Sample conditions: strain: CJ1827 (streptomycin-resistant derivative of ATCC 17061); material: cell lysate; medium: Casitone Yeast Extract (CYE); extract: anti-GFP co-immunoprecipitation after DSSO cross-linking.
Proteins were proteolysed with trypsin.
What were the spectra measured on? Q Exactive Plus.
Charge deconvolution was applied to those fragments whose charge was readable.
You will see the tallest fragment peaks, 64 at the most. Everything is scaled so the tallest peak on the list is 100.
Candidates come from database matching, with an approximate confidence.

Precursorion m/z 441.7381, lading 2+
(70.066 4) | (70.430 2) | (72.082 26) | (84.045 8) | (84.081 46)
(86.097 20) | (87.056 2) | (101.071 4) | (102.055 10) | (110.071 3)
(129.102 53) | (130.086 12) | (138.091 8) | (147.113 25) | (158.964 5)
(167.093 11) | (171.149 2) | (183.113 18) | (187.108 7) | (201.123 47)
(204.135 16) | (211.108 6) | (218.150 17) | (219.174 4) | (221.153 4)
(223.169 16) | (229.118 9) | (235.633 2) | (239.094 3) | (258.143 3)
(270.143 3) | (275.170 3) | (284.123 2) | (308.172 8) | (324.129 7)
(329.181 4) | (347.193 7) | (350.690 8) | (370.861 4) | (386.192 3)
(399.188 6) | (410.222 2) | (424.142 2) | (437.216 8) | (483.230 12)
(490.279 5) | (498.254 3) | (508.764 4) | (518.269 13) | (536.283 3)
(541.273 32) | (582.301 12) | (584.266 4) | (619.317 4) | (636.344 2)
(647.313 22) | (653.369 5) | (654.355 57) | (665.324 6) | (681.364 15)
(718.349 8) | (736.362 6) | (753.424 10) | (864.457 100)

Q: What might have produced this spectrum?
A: EVLH(cam)EAK
Match probability: 90%

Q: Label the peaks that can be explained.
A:
654.36: y5
129.10: y1-H2O
201.12: a2
84.08: K-NH3 immonium
541.27: y4
72.08: V immonium
147.11: y1
647.31: b5-H2O
86.10: L/I immonium
218.15: y2
518.27: b4-H2O
130.09: y1-NH3
102.06: a1
753.42: y6
229.12: b2
437.22: LH(cam)E internal
718.35: b6-H2O
84.05: E-H2O immonium
308.17: LH(cam) internal
324.13: H(cam)E internal
347.19: y3
665.32: b5
736.36: b6
211.11: b2-H2O
329.18: y3-H2O
536.28: b4
110.07: H immonium
636.34: y5-H2O

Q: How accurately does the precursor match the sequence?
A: By calculation the m/z is 441.7376, which means an error of +1.1 ppm.

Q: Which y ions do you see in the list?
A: y1, y2, y3, y4, y5 and y6.